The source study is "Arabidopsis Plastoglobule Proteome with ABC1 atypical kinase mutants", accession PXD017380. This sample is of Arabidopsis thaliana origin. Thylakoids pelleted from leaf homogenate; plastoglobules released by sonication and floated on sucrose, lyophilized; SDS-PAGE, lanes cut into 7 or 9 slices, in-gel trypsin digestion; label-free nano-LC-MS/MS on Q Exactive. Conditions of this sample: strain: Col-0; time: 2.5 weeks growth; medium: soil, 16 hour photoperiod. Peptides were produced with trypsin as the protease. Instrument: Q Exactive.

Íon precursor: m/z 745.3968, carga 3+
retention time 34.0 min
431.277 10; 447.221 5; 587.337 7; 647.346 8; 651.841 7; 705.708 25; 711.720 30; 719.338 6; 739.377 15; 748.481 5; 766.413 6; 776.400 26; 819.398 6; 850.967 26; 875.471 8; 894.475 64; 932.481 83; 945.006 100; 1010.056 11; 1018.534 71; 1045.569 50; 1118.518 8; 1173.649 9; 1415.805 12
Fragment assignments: 431.277 is y4, 647.346 is y6 +TD, 776.400 is y7 +E, 875.471 is y8 +V, 1045.569 is y10 +IG, 1173.649 is y11 +K, 587.337 is y11²⁺, 1415.805 is y13 +LE, 850.967 is y16²⁺ +GLD, 894.475 is y17²⁺ +S, 945.006 is y18²⁺ +T, 1018.534 is y19²⁺ +F, 711.720 is y20³⁺ +P, 447.221 is b4, 819.398 is b8, 932.481 is b9 +L, 651.841 is b12²⁺ +EKI, 739.377 is prec-H2O³⁺
Peptide call: TPFTSGLDLEKIGVETDKAGR (0.99)
Modified residues: none; Calculated monoisotopic mass: 2233.1590 Da; Mass error: +4.3 ppm; Cleavages seen: 14 of 20; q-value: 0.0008; Residues the ladder does not order: G6-D8, T16-D17, K18-R21